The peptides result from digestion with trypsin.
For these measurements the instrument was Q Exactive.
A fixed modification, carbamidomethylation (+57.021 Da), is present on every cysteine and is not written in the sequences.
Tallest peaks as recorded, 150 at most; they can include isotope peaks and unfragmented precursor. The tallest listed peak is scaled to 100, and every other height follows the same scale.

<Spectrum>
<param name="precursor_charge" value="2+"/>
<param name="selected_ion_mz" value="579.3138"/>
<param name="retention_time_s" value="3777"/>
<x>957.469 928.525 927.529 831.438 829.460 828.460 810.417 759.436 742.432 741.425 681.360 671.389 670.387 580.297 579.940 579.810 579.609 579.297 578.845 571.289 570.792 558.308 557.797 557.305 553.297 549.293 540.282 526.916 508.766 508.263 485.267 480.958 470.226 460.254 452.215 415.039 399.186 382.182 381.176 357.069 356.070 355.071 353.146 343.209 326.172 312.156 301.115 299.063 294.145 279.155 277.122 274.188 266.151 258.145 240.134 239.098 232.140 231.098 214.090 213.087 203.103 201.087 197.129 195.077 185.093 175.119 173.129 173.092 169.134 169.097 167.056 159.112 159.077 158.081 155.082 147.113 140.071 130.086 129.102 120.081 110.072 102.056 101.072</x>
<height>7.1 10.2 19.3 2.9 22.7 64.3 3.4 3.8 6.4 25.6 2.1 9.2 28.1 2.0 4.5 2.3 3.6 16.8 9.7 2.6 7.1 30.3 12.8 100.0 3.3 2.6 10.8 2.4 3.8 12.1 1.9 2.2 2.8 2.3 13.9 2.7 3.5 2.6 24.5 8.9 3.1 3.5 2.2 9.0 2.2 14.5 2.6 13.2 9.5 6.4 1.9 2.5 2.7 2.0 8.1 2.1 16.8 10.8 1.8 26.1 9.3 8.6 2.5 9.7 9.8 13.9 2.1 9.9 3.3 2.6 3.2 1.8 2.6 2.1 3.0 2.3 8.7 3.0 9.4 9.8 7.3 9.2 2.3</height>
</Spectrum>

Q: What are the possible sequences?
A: ETVSALPVEGR
Estimated probability: 0.99

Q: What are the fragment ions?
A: a1 at 102.056; int(SA) at 159.077; int(PV-CO) at 169.134; y1 at 175.119; int(PV) at 197.129; a2 at 203.103; b2-H2O at 213.087; b2-H2O iso1 at 214.090; b2 at 231.098; y2 at 232.140; int(VSA-H2O) at 240.134; int(VSA) at 258.145; y5++ at 279.155; b3-H2O at 312.156; int(PVE) at 326.172; b4-H2O at 399.186; y4 at 460.254; b5-H2O at 470.226; y5-NH3 at 540.282; y5 at 557.305; y5 iso1 at 558.308; precursor-NH3++ at 570.792; precursor-NH3++ iso1 at 571.289; y6 at 670.387; y6 iso1 at 671.389; y7 at 741.425; y7 iso1 at 742.432; y8 at 828.460; y8 iso1 at 829.460; y9 at 927.529; y9 iso1 at 928.525